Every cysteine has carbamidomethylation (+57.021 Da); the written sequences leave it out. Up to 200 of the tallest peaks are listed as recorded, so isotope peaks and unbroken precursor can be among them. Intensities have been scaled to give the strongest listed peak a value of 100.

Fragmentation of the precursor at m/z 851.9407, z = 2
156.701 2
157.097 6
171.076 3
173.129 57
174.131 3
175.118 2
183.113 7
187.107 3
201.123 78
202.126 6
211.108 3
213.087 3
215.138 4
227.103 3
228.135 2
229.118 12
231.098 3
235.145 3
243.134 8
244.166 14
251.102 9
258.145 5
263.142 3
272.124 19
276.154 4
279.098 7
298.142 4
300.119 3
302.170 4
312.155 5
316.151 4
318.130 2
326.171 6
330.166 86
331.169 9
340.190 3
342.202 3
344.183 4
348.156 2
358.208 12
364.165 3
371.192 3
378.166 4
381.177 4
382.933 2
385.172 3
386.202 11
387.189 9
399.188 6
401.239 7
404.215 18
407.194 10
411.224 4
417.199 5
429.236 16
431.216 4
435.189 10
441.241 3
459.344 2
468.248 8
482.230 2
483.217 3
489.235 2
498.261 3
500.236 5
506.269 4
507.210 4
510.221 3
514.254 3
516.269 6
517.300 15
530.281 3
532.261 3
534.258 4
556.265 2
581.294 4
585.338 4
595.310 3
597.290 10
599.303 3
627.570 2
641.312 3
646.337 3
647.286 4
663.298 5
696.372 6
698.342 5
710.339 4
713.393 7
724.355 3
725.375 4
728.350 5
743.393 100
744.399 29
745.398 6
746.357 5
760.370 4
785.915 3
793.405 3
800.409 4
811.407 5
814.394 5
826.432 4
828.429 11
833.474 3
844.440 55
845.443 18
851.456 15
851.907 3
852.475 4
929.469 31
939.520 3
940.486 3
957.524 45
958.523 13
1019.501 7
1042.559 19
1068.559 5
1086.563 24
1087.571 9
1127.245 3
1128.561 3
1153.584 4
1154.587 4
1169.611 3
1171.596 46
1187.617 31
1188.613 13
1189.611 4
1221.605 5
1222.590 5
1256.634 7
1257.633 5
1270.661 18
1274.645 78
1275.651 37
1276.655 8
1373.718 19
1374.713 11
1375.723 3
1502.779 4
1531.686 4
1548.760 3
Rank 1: SLEVSTELTPEIQEK
Confidence: 0.99
Modifications: none
Mass error: -0.2 ppm
Source protein: HupD hydrogenase related function (hupD, O66898)
Protein positions: 121-135
Fragment ions: 276.154 = y2, 404.215 = y3, 517.300 = y4, 646.337 = y5, 743.393 = y6, 844.440 = y7, 957.524 = y8, 1086.563 = y9, 1187.617 = y10, 1274.645 = y11, 1373.718 = y12, 201.123 = b2, 330.166 = b3, 429.236 = b4, 516.269 = b5, 746.357 = b7, 258.145 = y2-H2O, 386.202 = y3-H2O, 387.189 = y3-NH3, 725.375 = y6-H2O, 826.432 = y7-H2O, 939.520 = y8-H2O, 1068.559 = y9-H2O, 1169.611 = y10-H2O, 1256.634 = y11-H2O, 183.113 = b2-H2O, 312.155 = b3-H2O, 411.224 = b4-H2O, 498.261 = b5-H2O, 599.303 = b6-H2O, 728.350 = b7-H2O, 173.129 = a2, 302.170 = a3, 401.239 = a4, 187.107 = int VS, 211.108 = int EV-H2O, 213.087 = int TE-H2O, 215.138 = int LT, 227.103 = int PE, 229.118 = int EV, 231.098 = int TE, 243.134 = int LE, 298.142 = int EVS-H2O, 300.119 = int STE-H2O, 316.151 = int EVS, 318.130 = int STE, 326.171 = int TEL-H2O, 340.190 = int PEI, 342.202 = int LEV, 344.183 = int TEL, 371.192 = int EIQ, 417.199 = int EVST, 431.216 = int STEL, 468.248 = int PEIQ, 500.236 = int EIQE, 597.290 = int PEIQE, 174.131 = a2 M+1, 202.126 = b2 M+1, 331.169 = b3 M+1, 744.399 = y6 M+1, 745.398 = y6 M+2, 845.443 = y7 M+1, 958.523 = y8 M+1, 1087.571 = y9 M+1, 1188.613 = y10 M+1, 1189.611 = y10 M+2, 1257.633 = y11-H2O M+1, 1275.651 = y11 M+1, 1276.655 = y11 M+2, 1374.713 = y12 M+1, 1375.723 = y12 M+2
Likely interfering peptide: GVDYVEITDQNLNPK (2+), giving 157.097 = b2, 244.166 = y2, 272.124 = b3, 358.208 = y3, 435.189 = b4, 534.258 = b5, 585.338 = y5, 663.298 = b6, 713.393 = y6, 929.469 = y8, 1042.559 = y9, 1171.596 = y10, 1270.661 = y11, 1548.760 = y13

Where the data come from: organism=Aquifex aeolicus. Shotgun proteomic profiling of the chemolithoautotrophic hyperthermophile Aquifex aeolicus grown on hydrogen, thiosulfate and CO2, to check which carbon fixation enzymes (reverse TCA cycle, putative Wood-Ljungdahl-like pathway) are produced. These two runs are duplicate total-protein extracts prepared with the S-Trap method; there is no experimental contrast. Digestion of the proteins employed trypsin. Data were collected with HCD fragmentation on Q Exactive.